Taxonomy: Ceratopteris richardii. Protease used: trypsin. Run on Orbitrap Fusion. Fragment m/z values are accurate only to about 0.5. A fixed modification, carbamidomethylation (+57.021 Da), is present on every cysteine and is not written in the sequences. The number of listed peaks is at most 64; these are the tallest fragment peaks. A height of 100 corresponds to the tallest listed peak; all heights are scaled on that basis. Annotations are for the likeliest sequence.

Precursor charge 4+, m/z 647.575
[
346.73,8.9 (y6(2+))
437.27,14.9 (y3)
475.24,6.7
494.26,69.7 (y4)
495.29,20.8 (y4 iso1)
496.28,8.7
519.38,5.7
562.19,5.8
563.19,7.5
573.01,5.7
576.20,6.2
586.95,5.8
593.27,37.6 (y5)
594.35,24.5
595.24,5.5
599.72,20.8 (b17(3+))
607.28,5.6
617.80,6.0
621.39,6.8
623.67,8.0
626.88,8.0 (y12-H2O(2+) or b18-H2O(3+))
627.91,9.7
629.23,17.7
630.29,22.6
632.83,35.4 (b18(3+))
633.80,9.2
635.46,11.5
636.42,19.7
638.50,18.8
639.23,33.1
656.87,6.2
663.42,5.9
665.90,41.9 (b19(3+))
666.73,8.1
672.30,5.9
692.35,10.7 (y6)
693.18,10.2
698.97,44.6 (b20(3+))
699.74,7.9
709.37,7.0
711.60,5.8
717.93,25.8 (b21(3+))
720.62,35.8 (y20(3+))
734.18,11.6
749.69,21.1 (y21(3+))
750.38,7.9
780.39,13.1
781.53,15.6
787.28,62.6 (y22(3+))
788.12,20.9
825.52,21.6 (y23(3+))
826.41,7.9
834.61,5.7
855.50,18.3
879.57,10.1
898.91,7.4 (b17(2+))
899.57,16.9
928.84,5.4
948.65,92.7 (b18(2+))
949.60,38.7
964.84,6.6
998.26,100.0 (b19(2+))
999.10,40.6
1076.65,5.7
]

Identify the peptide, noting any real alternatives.
IDLSPGTLMHHDHDVGAVVVGFDR
ID confidence: near certain, 99%

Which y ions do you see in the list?
y3, y4, y5, y6, y20, y21, y22 and y23.

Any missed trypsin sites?
There are none.

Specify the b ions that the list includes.
b17, b18, b19, b20 and b21.

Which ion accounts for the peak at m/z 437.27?
Peak at m/z 437.27, assigned y3: the last 3 residues (FDR), charge 1+.